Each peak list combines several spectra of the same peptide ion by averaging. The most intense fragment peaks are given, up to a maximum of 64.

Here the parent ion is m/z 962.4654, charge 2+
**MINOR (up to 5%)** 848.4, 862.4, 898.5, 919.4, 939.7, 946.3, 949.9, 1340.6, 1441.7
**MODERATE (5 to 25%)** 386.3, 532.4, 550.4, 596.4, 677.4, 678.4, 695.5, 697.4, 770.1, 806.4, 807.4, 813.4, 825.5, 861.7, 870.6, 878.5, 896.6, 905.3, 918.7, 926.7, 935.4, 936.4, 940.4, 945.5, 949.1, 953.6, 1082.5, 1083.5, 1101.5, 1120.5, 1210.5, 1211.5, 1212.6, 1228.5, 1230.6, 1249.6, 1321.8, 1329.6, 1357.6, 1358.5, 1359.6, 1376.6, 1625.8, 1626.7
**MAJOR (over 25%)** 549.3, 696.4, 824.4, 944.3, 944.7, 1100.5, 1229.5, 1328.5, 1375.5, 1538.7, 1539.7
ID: SPNSPIVEEFQFPYNR, probability 99%
Modifications: none; Intensity explained: 70%; Residues whose order the peaks leave open: S1-P2, E9-Q11, P13-R16
Fragment ions: 549.3: y4, 550.4: y4 13C, 596.4: b6, 677.4: b7-H2O, 695.5: b7, 696.4: y5, 697.4: y5 13C, 770.1: y12++, 813.4: y13++, 824.4: y6 or b8, 870.6: y14++, 935.4: b9-H2O, 1100.5: y8, 1101.5: y8 13C, 1210.5: b11-H2O, 1211.5: b11-NH3 or y9-H2O, 1228.5: b11, 1229.5: y9, 1230.6: y9 13C, 1328.5: y10, 1329.6: y10 13C, 1357.6: b12-H2O, 1375.5: b12, 1376.6: b12 13C, 1441.7: y11, 1538.7: y12, 1539.7: y12 13C, 1625.8: y13, 1626.7: y13 13C

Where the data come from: The sample was obtained from Rattus norvegicus. Acquired with CID fragmentation. MS2 resolution: low (0.5 m/z tolerance).